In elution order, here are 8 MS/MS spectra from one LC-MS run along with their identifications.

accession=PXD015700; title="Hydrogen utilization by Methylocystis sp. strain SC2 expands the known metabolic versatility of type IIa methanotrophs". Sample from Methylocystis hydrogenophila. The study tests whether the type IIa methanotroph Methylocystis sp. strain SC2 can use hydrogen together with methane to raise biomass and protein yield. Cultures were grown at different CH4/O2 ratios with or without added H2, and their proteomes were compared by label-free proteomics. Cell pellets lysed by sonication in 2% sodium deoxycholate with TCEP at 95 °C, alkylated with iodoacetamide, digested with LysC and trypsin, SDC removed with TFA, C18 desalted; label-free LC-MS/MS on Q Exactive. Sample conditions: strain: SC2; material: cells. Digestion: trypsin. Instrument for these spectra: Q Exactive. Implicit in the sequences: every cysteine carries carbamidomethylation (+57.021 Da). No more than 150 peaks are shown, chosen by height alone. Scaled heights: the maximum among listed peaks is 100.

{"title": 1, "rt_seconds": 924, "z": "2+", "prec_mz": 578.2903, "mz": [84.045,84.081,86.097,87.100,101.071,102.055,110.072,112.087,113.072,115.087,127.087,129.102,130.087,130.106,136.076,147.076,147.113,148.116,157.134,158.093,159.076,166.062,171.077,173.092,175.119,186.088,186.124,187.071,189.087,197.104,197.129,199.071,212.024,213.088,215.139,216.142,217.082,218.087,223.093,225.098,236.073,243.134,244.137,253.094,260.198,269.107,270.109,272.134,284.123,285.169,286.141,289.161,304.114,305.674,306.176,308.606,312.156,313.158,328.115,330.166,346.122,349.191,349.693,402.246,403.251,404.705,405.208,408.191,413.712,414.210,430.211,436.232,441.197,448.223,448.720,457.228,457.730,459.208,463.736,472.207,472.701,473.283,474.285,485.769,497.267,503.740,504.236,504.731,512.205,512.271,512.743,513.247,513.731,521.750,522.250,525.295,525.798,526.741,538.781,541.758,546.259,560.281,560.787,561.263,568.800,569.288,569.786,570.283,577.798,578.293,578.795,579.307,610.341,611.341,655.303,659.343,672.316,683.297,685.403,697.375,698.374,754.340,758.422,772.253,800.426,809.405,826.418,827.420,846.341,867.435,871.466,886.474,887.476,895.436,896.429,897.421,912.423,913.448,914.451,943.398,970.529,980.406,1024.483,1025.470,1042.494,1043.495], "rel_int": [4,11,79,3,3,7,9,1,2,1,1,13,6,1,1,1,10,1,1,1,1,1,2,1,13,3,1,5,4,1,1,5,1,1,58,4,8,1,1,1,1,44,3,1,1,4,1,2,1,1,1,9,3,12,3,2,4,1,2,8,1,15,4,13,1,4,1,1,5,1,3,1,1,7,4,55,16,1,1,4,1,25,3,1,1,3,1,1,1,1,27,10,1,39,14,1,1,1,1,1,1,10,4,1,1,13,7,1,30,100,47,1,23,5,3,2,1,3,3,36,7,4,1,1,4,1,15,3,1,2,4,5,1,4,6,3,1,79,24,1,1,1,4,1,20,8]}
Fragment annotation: prec++ = 578.293, y8 = 913.448, immonium L/I = 86.097, a2 = 215.139, y8++ = 457.228, prec++ iso1 = 578.795, b2 = 243.134, y9++ = 521.750, y6 = 697.375, y9-H2O++ = 512.743, y4 = 473.283, y8 iso1 = 914.451, y5 = 610.341, y9 = 1042.494, y8++ iso1 = 457.730, y6++ = 349.191, y7 = 826.418, y9++ iso1 = 522.250, y1 = 175.119, y3 = 402.246, prec-H2O++ = 569.288, y5++ = 305.674, y9-H2O++ iso1 = 513.247, y2 = 289.161, immonium H = 110.072, b3 = 330.166, ES internal = 217.082, y9 iso1 = 1043.495, y6 iso1 = 698.374, prec-H2O++ iso1 = 569.786, y8-H2O++ = 448.223, immonium E = 102.055, y8-NH3 = 896.429, y7++ = 413.712, y5 iso1 = 611.341, ES-H2O internal = 199.071, y7-H2O++ = 404.705, y8-H2O = 895.436, b3-H2O = 312.156, y6++ iso1 = 349.693, y9-H2O = 1024.483, a2 iso1 = 216.142, b7 = 754.340, immonium E-H2O = 84.045, ES-CO internal = 189.087, b2 iso1 = 244.137, y4 iso1 = 474.285, a6 = 655.303, b6 = 683.297, y7 iso1 = 827.420, SES internal = 304.114, immonium L/I iso1 = 87.100, y5++ iso1 = 306.176, ESE-H2O internal = 328.115, y2-NH3 = 272.134, HALN internal = 436.232, immonium R-NH3 = 112.087, b4 = 459.208, b4-H2O = 441.197, SH internal = 225.098, y7-H2O++ iso1 = 405.208, y9-NH3 = 1025.470, y3 iso1 = 403.251, prec-H2O++ iso2 = 570.283, ESE internal = 346.122, y1-NH3 = 158.093, b3-H2O iso1 = 313.158, y7++ iso1 = 414.210, ES internal iso1 = 218.087, SH-CO internal = 197.104
Candidates: {"IESESHALNR": "near certain"}
Explained intensity: 83%

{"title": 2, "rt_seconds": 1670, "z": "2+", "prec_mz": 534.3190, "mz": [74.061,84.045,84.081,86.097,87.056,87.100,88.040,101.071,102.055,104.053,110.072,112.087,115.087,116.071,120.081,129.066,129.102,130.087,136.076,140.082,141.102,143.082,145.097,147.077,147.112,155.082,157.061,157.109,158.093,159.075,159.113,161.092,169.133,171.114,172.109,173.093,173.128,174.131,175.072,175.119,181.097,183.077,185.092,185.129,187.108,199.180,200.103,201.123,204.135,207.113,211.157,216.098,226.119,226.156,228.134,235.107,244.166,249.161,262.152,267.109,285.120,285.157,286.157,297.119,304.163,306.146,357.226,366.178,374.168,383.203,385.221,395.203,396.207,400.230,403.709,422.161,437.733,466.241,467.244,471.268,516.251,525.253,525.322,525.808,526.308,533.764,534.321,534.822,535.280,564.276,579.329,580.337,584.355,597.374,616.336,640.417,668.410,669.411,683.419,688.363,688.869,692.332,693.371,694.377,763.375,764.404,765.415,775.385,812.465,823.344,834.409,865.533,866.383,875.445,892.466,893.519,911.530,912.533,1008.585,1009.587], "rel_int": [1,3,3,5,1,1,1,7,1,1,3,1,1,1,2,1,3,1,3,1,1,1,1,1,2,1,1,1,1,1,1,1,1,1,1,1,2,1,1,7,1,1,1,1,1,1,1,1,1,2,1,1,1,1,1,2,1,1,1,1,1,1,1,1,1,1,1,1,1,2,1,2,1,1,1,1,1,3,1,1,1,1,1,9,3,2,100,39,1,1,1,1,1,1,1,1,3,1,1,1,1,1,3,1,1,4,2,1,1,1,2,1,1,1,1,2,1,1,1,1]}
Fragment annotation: prec++ = 534.321, prec++ iso1 = 534.822, prec-NH3++ = 525.808, y1 = 175.119, immonium Q = 101.071, immonium L/I = 86.097, b6 = 668.410, prec-NH3++ iso1 = 526.308, immonium E-H2O = 84.045, y3-NH3 = 383.203, b8 = 893.519, y8 = 911.530, immonium E = 102.055, immonium R-NH3 = 112.087, y6 = 683.419, y1-NH3 = 158.093, y7 = 812.465, b6 iso1 = 669.411, y1-H2O = 157.109, b5 = 597.374, b3 = 385.221, y5 = 584.355, y8 iso1 = 912.533, y3 = 400.230, immonium L/I iso1 = 87.100, a6 = 640.417, prec-H2O++ = 525.322, y4 = 471.268, a3 = 357.226
Candidates: {"RVEVLAPQR": "near certain"}
Explained intensity: 69%
Looks chimeric with: AYAAGAPYER/2 at m/z 534.76, with b2 = 235.107, y2 = 304.163, b3 = 306.146, y4 = 564.276, y7 = 763.375, y8 = 834.409

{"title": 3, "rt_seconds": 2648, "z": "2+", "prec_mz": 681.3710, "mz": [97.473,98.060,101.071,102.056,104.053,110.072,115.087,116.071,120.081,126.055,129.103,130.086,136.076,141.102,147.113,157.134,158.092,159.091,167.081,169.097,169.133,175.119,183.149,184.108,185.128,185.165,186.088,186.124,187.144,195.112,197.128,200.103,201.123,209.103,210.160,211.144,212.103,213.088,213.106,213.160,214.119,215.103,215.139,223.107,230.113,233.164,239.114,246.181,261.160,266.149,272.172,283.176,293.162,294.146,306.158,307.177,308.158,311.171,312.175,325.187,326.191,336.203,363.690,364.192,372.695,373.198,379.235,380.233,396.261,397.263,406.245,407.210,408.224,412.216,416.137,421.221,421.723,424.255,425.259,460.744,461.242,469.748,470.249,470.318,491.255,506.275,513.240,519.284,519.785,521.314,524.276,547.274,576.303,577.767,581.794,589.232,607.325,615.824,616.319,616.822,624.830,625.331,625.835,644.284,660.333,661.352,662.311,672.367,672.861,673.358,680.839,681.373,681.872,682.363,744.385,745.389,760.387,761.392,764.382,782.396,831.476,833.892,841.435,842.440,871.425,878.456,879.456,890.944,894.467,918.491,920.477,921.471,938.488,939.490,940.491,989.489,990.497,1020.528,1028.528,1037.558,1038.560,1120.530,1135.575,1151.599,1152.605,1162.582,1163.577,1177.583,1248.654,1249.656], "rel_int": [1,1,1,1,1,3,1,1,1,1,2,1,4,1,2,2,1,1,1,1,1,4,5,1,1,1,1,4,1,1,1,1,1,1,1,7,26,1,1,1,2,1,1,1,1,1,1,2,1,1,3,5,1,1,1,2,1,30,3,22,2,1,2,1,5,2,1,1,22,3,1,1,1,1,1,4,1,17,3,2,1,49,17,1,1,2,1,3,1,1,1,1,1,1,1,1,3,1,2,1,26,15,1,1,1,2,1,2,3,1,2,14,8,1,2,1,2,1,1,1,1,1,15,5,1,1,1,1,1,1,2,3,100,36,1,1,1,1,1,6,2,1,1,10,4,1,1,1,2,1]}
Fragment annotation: y8 = 938.488, y8++ = 469.748, y8 iso1 = 939.490, PNV internal = 311.171, PN internal = 212.103, y11++ = 624.830, b3 = 325.187, a4 = 396.261, b4 = 424.255, y8++ iso1 = 470.249, y7 = 841.435, y11++ iso1 = 625.331, prec++ = 681.373, y10 = 1151.599, prec++ iso1 = 681.872, b2 = 211.144, y9 = 1037.558, a2 = 183.149, y7 iso1 = 842.440, y6++ = 372.695, y7++ = 421.221, y10 iso1 = 1152.605, NV-CO internal = 186.124, y1 = 175.119, y9++ = 519.284, a4 iso1 = 397.263, immonium H = 110.072, PNV internal iso1 = 312.175, prec-NH3++ = 672.861, y5 = 607.325, b4 iso1 = 425.259, b3-H2O = 307.177, y11 = 1248.654, y9 iso1 = 1038.560, y6 = 744.385, b3 iso1 = 326.191, y8-H2O = 920.477, y11-NH3++ = 616.319, y6-H2O++ = 363.690, y8-H2O++ = 460.744, y4 = 506.275, prec-H2O++ = 672.367, NV internal = 214.119, y6++ iso1 = 373.198, y7-H2O++ = 412.216, b3-NH3 = 308.158, y10++ = 576.303, PN internal iso1 = 213.106, y7++ iso1 = 421.723, y9++ iso1 = 519.785, PNVP internal = 408.224, y3 = 407.210, prec-NH3++ iso1 = 673.358, y11-NH3++ iso1 = 616.822, y8 iso2 = 940.491, VP internal = 197.128, y11-H2O++ = 615.824, PN-CO internal = 184.108, VP-CO internal = 169.133, y11 iso1 = 1249.656, y11++ iso2 = 625.835, b4-H2O = 406.245, y2 = 306.158, PP internal = 195.112, y6 iso1 = 745.389, y1-NH3 = 158.092, b5 = 521.314, TV internal = 201.123, immonium M = 104.053, y6-H2O++ iso1 = 364.192, HT internal = 239.114, y8-H2O++ iso1 = 461.242, y9-NH3 = 1020.528
Candidates: {"IPNVPPHTVTMR": "near certain"}
Explained intensity: 88%

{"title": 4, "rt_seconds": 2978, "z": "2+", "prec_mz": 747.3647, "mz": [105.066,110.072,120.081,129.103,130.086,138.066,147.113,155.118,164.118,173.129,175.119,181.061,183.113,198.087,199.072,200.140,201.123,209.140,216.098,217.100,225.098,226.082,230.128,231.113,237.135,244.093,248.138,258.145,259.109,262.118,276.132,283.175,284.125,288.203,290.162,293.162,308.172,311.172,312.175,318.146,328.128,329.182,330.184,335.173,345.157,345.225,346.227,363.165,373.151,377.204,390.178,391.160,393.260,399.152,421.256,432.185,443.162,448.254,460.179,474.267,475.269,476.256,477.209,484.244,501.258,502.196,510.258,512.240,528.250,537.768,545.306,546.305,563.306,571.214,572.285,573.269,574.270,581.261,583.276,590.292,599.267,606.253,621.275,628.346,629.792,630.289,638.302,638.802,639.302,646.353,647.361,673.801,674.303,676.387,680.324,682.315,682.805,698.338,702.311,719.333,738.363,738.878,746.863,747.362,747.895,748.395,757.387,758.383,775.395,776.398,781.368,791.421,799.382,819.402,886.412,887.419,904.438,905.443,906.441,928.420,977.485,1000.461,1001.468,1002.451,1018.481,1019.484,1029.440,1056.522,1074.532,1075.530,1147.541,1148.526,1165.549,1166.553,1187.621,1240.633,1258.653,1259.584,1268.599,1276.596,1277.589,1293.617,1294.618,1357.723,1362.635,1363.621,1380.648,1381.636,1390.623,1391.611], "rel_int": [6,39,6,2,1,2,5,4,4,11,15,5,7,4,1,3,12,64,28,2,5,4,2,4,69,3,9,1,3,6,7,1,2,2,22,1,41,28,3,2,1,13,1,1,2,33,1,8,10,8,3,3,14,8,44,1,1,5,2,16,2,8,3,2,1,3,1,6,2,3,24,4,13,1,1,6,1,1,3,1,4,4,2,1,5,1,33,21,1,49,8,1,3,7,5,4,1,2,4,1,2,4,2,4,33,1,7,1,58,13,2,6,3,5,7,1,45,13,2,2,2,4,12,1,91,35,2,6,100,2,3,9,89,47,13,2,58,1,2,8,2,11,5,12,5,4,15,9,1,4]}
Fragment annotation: y9 = 1018.481, y10 = 1165.549, y7 = 775.395, y6 = 646.353, y10 iso1 = 1166.553, y8 = 904.438, y9 iso1 = 1019.484, y3 = 345.225, y11-H2O++ = 638.302, SQ internal = 216.098, b3-H2O = 311.172, y5 = 545.306, y11-H2O++ iso1 = 638.802, y4 = 474.267, y12 = 1380.648, y1 = 175.119, b3 = 329.182, y7 iso1 = 776.398, y8 iso1 = 905.443, b2 = 201.123, a2 = 173.129, y11 = 1293.617, FNE-H2O internal = 373.151, y10-NH3 = 1148.526, y6 iso1 = 647.361, SQF internal = 363.165, y7-H2O = 757.387, b2-H2O = 183.113, b5-NH3 = 573.269, FN internal = 262.118, immonium F = 120.081, y11 iso1 = 1294.618, y12-H2O = 1362.635, y12-NH3 = 1363.621, y12-NH3++ = 682.315, b6-NH3 = 702.311, prec++ = 747.362, NE-H2O internal = 226.082, SQ-H2O internal = 198.087, y5 iso1 = 546.305, y9-H2O = 1000.461, FNE internal = 391.160, QFN internal = 390.178, b3-H2O iso1 = 312.175, NE internal = 244.093, y10++ = 583.276, y10-H2O = 1147.541, SQFN internal = 477.209, prec-H2O++ = 738.363, y8 iso2 = 906.441, SQ internal iso1 = 217.100, y4 iso1 = 475.269, SQF-H2O internal = 345.157, y2 = 288.203, y11-H2O++ iso2 = 639.302, b5 = 590.292, b5-H2O = 572.285, b5-NH3 iso1 = 574.270, b6 = 719.333, y3 iso1 = 346.227, b9-H2O = 1002.451, y6-H2O = 628.346, b3 iso1 = 330.184
Candidates: {"ISQFNEETAEGLR": "near certain"}
Explained intensity: 53%

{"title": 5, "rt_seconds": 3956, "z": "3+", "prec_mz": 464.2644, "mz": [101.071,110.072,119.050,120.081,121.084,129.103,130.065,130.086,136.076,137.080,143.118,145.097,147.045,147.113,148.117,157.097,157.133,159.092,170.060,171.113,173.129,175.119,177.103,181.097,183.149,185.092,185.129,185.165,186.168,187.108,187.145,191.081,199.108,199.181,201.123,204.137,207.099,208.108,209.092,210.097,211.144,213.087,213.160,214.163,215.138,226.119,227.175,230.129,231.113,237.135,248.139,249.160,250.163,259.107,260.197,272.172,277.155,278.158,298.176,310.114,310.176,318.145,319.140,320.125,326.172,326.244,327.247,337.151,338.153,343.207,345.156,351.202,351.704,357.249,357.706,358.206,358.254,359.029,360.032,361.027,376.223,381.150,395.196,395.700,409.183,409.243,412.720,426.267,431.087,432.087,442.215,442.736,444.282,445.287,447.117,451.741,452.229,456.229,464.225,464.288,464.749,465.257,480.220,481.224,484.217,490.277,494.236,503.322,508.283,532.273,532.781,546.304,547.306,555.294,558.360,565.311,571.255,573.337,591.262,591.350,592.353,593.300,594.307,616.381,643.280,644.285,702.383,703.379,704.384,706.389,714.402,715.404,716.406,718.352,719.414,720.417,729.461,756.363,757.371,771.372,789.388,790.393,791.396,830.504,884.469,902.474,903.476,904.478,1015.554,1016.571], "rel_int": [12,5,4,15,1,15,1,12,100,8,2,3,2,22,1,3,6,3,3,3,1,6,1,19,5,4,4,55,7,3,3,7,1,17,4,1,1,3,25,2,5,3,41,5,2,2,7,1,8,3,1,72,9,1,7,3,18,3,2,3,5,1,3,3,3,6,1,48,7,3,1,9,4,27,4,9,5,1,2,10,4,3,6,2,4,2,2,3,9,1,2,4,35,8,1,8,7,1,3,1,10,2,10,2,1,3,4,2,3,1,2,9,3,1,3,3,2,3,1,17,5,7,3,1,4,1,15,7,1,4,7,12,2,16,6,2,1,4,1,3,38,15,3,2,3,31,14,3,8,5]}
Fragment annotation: immonium Y = 136.076, a2 = 249.160, y7 = 789.388, y8 = 902.474, y1 = 147.113, b2 = 277.155, y6 = 718.352, y1-H2O = 129.103, y7 iso1 = 790.393, y8 iso1 = 903.476, y1-NH3 = 130.086, a2 iso1 = 250.163, y4 = 546.304, y9 = 1015.554, y8++ = 451.741, immonium Y iso1 = 137.080, y7++ = 395.196, IVL internal = 326.244, immonium H = 110.072, y2 = 310.176, GDHV internal = 409.183, y8-H2O++ = 442.736, b3 = 376.223, y8 iso2 = 904.478, GDH internal = 310.114, y9++ = 508.283, b2 iso1 = 278.158, y4 iso1 = 547.306, AGDH internal = 381.150, y7 iso2 = 791.396, y8-H2O = 884.469, y7-H2O = 771.372, y3 = 409.243, y7++ iso1 = 395.700, IVL internal iso1 = 327.247, y1 iso1 = 148.117
Candidates: {"YIVLLAGDHVYK": "very likely"}
Explained intensity: 40%

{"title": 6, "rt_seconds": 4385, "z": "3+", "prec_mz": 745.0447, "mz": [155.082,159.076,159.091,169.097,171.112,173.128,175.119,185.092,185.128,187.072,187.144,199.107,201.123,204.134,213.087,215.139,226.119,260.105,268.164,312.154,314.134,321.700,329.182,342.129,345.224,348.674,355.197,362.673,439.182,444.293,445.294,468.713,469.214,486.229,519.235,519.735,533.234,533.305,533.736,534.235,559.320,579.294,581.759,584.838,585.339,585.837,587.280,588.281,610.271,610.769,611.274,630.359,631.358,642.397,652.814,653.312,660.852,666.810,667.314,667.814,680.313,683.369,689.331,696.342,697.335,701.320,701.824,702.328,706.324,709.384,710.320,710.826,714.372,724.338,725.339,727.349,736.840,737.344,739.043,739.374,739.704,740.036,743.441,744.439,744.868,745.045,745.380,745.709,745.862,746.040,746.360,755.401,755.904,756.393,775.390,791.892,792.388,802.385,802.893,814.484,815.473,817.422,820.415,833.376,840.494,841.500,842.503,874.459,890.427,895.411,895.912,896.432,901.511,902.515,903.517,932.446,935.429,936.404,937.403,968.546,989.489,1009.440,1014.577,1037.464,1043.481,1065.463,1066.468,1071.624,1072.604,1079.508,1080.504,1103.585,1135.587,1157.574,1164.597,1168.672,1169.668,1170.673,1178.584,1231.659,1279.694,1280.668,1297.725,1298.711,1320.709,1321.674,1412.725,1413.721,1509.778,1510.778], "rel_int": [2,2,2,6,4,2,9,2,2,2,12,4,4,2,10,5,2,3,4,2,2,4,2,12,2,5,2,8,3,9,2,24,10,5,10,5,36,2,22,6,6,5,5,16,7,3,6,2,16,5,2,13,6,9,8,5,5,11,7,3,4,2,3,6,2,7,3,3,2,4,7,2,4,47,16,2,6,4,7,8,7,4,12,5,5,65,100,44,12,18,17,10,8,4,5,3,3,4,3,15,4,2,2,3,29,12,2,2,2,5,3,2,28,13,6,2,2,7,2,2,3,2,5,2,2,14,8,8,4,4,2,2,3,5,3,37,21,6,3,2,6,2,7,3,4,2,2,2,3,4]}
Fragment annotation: prec+++ iso1 = 745.380, prec+++ = 745.045, b6 = 724.338, prec+++ iso2 = 745.709, y12 = 1168.672, b9++ = 533.234, y9 = 901.511, b8++ = 468.713, b9++ iso1 = 533.736, y12 iso1 = 1169.668, prec+++ iso3 = 746.040, y12++ = 584.838, b6 iso1 = 725.339, b11++ = 610.271, y8 = 814.484, b9 = 1065.463, y9 iso1 = 902.515, y6 = 630.359, PDE internal = 342.129, y7 = 743.441, b12++ = 666.810, b8++ iso1 = 469.214, y15++ = 755.401, PD internal = 213.087, y4 = 444.293, y1 = 175.119, y11 = 1071.624, b9 iso1 = 1066.468, b6++ = 362.673, prec-H2O+++ iso1 = 739.374, y15++ iso1 = 755.904, b13++ = 710.320, b12++ iso1 = 667.314, b13-H2O++ = 701.320, y12++ iso1 = 585.339, y13 = 1297.725, prec-H2O+++ iso2 = 739.704, prec-H2O+++ = 739.043, b5 = 587.280, b9++ iso2 = 534.235, y9 iso2 = 903.517, y5 = 559.320, y12 iso2 = 1170.673, a6 = 696.342, b14-H2O++ = 736.840, y6 iso1 = 631.358, y13-H2O = 1279.694, b11++ iso1 = 610.769, b10++ = 581.759, b4 = 486.229, b17++ = 895.411, y7 iso1 = 744.439, b14-H2O++ iso1 = 737.344, GL internal = 171.112, y15 iso1 = 1510.778, prec-H2O+++ iso3 = 740.036, LS internal = 201.123, PGL internal = 268.164, b15++ = 802.385, b12++ iso2 = 667.814, y15 = 1509.778, b13-H2O++ iso1 = 701.824, b17++ iso1 = 895.912, PDEP internal = 439.182, b13-H2O++ iso2 = 702.328, b15++ iso1 = 802.893, y12++ iso2 = 585.837, y17++ = 874.459, b6-H2O = 706.324, SA internal = 159.076, y14 = 1412.725, AL internal = 185.128, PG internal = 155.082, y14 iso1 = 1413.721, y3 = 345.224, b11++ iso2 = 611.274, AD internal = 187.072, b13++ iso1 = 710.826, LS-CO internal = 173.128, GLSA internal = 329.182, y4 iso1 = 445.294, a9 = 1037.464, b5 iso1 = 588.281, PD-CO internal = 185.092, PGLS internal = 355.197
Candidates: {"REAETHPDEPGLSALADVVAR": "near certain"}
Explained intensity: 76%

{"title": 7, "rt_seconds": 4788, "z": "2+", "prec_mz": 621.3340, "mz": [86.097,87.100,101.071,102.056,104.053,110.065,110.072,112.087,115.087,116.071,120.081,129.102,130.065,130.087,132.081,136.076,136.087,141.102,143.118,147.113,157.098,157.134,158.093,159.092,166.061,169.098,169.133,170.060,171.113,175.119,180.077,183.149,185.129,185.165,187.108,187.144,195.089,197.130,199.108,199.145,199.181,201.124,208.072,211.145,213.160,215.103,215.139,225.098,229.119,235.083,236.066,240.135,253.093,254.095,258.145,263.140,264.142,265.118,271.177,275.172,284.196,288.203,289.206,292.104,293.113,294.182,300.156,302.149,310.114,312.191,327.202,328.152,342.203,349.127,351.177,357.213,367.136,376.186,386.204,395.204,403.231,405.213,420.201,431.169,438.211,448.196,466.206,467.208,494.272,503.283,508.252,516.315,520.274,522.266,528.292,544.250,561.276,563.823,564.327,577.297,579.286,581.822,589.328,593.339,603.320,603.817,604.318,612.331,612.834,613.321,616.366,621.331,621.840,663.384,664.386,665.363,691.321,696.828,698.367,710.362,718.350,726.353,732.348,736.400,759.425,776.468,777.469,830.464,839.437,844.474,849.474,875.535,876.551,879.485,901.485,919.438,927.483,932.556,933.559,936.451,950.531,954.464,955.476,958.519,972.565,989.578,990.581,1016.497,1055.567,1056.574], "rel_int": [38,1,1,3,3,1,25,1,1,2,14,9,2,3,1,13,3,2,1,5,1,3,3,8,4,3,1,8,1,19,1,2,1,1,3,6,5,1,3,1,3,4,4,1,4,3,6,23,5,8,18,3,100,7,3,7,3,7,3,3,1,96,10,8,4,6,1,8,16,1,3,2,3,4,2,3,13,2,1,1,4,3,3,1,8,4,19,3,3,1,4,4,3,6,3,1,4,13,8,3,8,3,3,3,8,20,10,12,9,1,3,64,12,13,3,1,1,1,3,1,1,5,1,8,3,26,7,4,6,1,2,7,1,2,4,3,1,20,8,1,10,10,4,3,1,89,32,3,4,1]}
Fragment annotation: b2 = 253.093, y2 = 288.203, y9 = 989.578, prec++ = 621.331, immonium L/I = 86.097, y9 iso1 = 990.581, y6 = 776.468, immonium H = 110.072, a2 = 225.098, y8 = 932.556, y1 = 175.119, b5 = 466.206, b3 = 310.114, immonium F = 120.081, b4 = 367.136, y10++ = 563.823, y5 = 663.384, prec-H2O++ = 612.331, y2 iso1 = 289.206, b9 = 954.464, prec-H2O++ iso1 = 612.834, GV-CO internal = 129.102, y8 iso1 = 933.559, a5 = 438.211, b6 = 579.286, b3-H2O = 292.104, y10++ iso1 = 564.327, b2-H2O = 235.083, b2 iso1 = 254.095, y7 = 875.535, y6 iso1 = 777.469, b8 = 839.437, ID internal = 229.119, b7 = 726.353, HG internal = 195.089, y3 = 403.231, VL internal = 213.160, y4 = 516.315, b9 iso1 = 955.476, b5-H2O = 448.196, b6-H2O = 561.276, ID-CO internal = 201.124, b4-H2O = 349.127, y1-NH3 = 158.093, IDL internal = 342.203, a7 = 698.367, y5 iso1 = 664.386, y2-NH3 = 271.177, b5 iso1 = 467.208, GGVL internal = 327.202, FID internal = 376.186, HGGV internal = 351.177, y3-NH3 = 386.204, VL-CO internal = 185.165, b9-H2O = 936.451, GV internal = 157.098, immonium L/I iso1 = 87.100, immonium R-NH3 = 112.087
Candidates: {"DHGGVLFIDLR": "near certain"}
Explained intensity: 71%

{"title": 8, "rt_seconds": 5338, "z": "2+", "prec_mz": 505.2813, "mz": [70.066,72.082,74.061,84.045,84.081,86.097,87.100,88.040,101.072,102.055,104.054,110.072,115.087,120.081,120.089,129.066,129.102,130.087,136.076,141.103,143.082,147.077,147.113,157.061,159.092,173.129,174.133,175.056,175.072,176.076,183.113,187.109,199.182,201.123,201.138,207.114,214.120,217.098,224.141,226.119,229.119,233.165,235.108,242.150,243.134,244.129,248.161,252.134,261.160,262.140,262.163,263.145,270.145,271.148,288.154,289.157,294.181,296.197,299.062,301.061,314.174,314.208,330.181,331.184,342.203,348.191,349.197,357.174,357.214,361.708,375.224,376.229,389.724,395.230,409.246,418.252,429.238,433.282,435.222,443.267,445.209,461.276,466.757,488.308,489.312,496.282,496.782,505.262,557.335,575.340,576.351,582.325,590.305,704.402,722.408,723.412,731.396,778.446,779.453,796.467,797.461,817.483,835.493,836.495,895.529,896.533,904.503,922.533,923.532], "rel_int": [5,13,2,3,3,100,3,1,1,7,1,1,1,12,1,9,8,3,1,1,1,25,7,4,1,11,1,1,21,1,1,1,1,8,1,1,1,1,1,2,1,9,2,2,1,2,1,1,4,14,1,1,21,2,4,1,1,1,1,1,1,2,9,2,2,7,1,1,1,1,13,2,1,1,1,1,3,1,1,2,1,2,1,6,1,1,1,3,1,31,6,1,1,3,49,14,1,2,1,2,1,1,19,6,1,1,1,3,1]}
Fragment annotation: immonium L/I = 86.097, y6 = 722.408, y5 = 575.340, a2 = 147.077, b3-H2O = 270.145, b2 = 175.072, y7 = 835.493, y6 iso1 = 723.412, y2 = 262.140, y3 = 375.224, immonium F = 120.081, SL-CO internal = 173.129, LF-CO internal = 233.165, SLF-H2O internal = 330.181, SL internal = 201.123, y1-H2O = 129.102, SLF internal = 348.191, y1 = 147.113, y4 = 488.308, y7 iso1 = 836.495, LF internal = 261.160, b2-H2O = 157.061, b3 = 288.154, immonium L/I iso1 = 87.100, y6-H2O = 704.402, immonium K-NH3 = 84.081, y1-NH3 = 130.087, SLLD internal = 429.238, y8 = 922.533, LLD internal = 342.203, y2-H2O = 244.129, y3 iso1 = 376.229, LFSL internal = 461.276, SLL internal = 314.208, FS internal = 235.108, SLF-H2O internal iso1 = 331.184, b3-H2O iso1 = 271.148, y6++ = 361.708, y2 iso1 = 263.145, y7++ = 418.252, y5-H2O = 557.335, SL-H2O internal = 183.113, FS-CO internal = 207.114, LF internal iso1 = 262.163, y7-H2O = 817.483, y7-H2O++ = 409.246, b4 = 435.222, y4 iso1 = 489.312, SLF internal iso1 = 349.197, prec-H2O++ = 496.282, LD internal = 229.119, y8 iso1 = 923.532, b2 iso1 = 176.076, prec-H2O++ iso1 = 496.782, SL-CO internal iso1 = 174.133, immonium D = 88.040, y3-H2O = 357.214, FS-H2O internal = 217.098, SLL-H2O internal = 296.197, b3 iso1 = 289.157
Candidates: {"SSLFSLLDK": "near certain"}
Explained intensity: 85%